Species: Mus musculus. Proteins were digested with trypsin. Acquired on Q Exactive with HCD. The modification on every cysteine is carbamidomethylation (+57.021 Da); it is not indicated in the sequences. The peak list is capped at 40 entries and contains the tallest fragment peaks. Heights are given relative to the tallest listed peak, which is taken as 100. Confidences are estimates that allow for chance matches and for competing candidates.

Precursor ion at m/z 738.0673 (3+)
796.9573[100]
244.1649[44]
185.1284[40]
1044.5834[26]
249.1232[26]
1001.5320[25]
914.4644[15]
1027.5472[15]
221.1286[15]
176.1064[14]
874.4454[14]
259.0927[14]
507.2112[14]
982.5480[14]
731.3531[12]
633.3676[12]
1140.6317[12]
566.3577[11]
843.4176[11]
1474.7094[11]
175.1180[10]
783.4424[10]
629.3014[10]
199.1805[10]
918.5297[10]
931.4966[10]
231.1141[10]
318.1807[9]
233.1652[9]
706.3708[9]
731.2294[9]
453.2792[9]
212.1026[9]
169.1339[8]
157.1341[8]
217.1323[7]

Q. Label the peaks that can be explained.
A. 157.13 = int LA-CO | 175.12 = y1 | 185.13 = int LA | 221.13 = a2 | 231.11 = b2-H2O | 249.12 = b2 | 259.09 = int EE | 507.21 = b4 | 706.37 = y6 | 796.96 = y13²⁺ | 843.42 = y7 | 914.46 = y8 | 982.55 = y16²⁺ | 1027.55 = y9 | 1140.63 = y10

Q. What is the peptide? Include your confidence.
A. FTEEIPLK[GG]ILAHNNFVGR
How sure: confident